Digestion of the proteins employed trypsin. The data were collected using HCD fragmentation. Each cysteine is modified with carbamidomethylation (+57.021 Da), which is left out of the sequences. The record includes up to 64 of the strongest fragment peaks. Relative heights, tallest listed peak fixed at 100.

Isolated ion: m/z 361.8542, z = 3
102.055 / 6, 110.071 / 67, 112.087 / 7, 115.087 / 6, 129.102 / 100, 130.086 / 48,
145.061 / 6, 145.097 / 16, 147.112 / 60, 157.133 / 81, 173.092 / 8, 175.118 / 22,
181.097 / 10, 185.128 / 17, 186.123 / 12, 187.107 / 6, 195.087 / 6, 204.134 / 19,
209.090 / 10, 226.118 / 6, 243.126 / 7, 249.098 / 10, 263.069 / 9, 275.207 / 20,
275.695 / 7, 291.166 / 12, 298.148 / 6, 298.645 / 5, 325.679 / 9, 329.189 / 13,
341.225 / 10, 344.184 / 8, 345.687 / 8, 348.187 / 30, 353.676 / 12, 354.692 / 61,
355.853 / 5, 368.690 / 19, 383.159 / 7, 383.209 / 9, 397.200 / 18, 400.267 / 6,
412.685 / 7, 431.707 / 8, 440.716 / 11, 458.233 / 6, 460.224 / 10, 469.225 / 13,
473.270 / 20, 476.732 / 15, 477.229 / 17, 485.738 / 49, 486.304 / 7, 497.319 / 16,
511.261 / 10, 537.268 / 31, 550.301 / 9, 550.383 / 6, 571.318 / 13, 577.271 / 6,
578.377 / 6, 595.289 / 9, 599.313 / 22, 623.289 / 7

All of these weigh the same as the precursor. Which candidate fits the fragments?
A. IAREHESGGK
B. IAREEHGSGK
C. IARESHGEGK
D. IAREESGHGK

Chosen: B (IAREEHGSGK).

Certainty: secure
What each peak is:
| m/z | ion |
|---|---|
| 102.055 | imm E |
| 110.071 | imm H |
| 112.087 | imm R-NH3 |
| 129.102 | y1-H2O |
| 130.086 | y1-NH3 |
| 145.061 | internal GS |
| 147.112 | y1 |
| 157.133 | a2 |
| 185.128 | b2 |
| 186.123 | y2-H2O |
| 187.107 | y2-NH3 |
| 195.087 | internal HG |
| 204.134 | y2 |
| 243.126 | y5 2+ |
| 291.166 | y3 |
| 298.645 | y6-H2O 2+ |
| 341.225 | b3 |
| 348.187 | y4 |
| 355.853 | parent-H2O 3+ |
| 368.690 | b6 2+ |
| 397.200 | b7 2+ |
| 431.707 | b8-H2O 2+ |
| 440.716 | b8 2+ |
| 460.224 | b9-H2O 2+ |
| 469.225 | b9 2+ |
| 476.732 | y9-H2O 2+ |
| 477.229 | y9-NH3 2+ |
| 485.738 | y9 2+ |
| 571.318 | a5 |
| 599.313 | b5 |